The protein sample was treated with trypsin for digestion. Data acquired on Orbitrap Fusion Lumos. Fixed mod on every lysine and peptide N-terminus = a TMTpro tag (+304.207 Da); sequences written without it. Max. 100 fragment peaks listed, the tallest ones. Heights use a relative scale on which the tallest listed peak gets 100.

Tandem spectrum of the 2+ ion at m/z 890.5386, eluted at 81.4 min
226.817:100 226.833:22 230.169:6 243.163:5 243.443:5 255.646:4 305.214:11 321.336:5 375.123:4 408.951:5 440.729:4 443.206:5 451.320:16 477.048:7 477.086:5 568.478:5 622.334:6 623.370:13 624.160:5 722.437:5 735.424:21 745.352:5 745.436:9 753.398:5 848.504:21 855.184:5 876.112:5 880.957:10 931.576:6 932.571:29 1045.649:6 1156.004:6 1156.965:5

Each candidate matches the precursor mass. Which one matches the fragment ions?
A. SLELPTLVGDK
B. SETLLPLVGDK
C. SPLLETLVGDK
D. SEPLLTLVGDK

Answer: B

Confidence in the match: 99%
Assigned peaks:
  932.571 y6
  735.424 b4
  848.504 b5
  451.320 y1
  623.370 y3
  305.214 whole tag
  622.334 b3
  1045.649 y7
  722.437 y4